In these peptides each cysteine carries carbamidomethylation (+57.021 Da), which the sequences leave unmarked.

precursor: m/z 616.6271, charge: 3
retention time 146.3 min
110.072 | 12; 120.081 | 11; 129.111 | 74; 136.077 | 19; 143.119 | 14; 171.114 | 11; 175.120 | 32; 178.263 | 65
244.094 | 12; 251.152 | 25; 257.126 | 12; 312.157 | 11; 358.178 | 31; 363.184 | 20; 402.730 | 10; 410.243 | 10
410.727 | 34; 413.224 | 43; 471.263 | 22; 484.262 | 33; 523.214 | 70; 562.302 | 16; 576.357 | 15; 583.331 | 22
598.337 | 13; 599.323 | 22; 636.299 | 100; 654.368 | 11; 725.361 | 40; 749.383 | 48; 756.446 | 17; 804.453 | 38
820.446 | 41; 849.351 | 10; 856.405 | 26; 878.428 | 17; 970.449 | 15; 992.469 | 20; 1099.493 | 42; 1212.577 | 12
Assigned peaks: 175.120 is y1, 363.184 is y3, 523.214 is y4, 636.299 is y5, 749.383 is y6, 878.428 is y7, 992.469 is y8, 251.152 is b2, 562.302 is b5, 725.361 is b6, 856.405 is b7, 970.449 is b8, 1099.493 is b9, 1212.577 is b10, 244.094 is internal NE, 312.157 is internal PDV, 110.072 is imm H, 136.077 is imm Y
What it could be:
#1 LHPDVYMNELLCGMR: 99%
Mods: only the fixed ones
Chemical formula: C79H126N22O23S3
Monoisotopic mass: 1846.8528 Da
Mass error: +3.6 ppm
Share of listed intensity explained: 49%
Source protein: Uncharacterized protein (RHE_CH00233, Q2KDM9)

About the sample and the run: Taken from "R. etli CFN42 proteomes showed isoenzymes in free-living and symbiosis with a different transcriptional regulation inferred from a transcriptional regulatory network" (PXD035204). Sample source (organism): Rhizobium etli CFN 42. Experimental condition: strain: CFN42; material: bacteroids from root nodules; setting: symbiosis with Phaseolus vulgaris; time: 18 days post-inoculation. Digestion: trypsin. Instrument: LTQ (fragmentation by HCD).